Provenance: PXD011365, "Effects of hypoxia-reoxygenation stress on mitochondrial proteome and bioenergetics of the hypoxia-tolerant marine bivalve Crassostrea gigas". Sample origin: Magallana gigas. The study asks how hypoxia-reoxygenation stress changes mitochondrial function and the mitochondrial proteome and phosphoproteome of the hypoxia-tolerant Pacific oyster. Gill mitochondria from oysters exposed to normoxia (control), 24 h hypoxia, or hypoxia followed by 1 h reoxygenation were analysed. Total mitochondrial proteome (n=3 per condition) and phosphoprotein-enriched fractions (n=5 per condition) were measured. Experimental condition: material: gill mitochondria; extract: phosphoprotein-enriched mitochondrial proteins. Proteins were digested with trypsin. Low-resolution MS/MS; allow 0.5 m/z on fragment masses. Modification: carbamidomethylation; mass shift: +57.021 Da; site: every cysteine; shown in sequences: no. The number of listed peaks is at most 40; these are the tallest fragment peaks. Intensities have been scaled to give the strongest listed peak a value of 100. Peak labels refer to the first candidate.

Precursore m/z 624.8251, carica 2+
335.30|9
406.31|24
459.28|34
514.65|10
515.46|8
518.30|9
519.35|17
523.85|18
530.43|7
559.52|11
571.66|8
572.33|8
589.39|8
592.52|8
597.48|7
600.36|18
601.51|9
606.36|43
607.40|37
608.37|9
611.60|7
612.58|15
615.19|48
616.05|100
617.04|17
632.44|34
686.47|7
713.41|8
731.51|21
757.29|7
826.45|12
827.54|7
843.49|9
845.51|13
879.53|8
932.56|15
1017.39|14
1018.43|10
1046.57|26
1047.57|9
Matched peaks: 335.30 is y3 +GMK; 406.31 is y4 +A; 519.35 is y5 +I; 632.44 is y6 +L; 731.51 is y7 +V; 845.51 is y8 +N; 932.56 is y9 +S; 1046.57 is y10 +N; 523.85 is y10^2+; 559.52 is y11^2+ +A; 518.30 is b5; 843.49 is b8 +VLI; 600.36 is b6-17; 713.41 is b7-17; 826.45 is b8-17; 589.39 is a6; 616.05 is prec-18^2+; 601.51 is b6-17 13C; 1047.57 is y10 13C
Candidates, best first:
* MANSNVLIAGMK - 99%
Modified residues: none
Theoretical neutral mass: 1247.6366 Da
Explained intensity: 54%
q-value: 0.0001
Observed mass: 1247.636 Da
Order taken from the database: G10-K12